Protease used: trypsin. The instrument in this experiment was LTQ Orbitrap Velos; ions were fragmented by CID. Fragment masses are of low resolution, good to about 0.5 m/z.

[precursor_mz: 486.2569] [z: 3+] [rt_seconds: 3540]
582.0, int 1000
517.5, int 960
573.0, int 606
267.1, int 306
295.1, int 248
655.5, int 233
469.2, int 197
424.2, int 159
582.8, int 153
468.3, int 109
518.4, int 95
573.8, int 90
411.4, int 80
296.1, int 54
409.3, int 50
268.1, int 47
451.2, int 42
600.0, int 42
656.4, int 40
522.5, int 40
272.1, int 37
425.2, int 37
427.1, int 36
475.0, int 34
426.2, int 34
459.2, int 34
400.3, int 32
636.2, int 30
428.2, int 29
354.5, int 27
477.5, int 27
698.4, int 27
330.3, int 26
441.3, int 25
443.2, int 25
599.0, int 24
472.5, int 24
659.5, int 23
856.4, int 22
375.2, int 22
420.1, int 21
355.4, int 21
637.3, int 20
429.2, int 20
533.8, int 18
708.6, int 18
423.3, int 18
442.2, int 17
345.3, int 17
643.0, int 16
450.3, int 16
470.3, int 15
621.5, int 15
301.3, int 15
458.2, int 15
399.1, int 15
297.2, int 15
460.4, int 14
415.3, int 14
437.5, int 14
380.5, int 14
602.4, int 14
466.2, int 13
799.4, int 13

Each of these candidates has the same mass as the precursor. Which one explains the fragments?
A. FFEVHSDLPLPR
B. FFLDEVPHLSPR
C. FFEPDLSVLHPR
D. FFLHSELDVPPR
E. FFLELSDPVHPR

The peptide is FFEPDLSVLHPR (C). A count of matched b and y ions gives 9 for A, 5 for B, 14 for C, 7 for D and 6 for E.

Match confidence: 99%
Assigned peaks: a2+ = 267.1, y2+ = 272.1, b2+ = 295.1, b6++ = 375.2, y3+ = 409.3, y7++ = 411.4, b3+ = 424.2, b3+ isotope = 425.2, b8++ = 468.3, y8++ = 469.2, y9++ = 517.5, y4+ = 522.5, y10-H2O++ = 573.0, y10++ = 582.0, b5+ = 636.2, y11++ = 655.5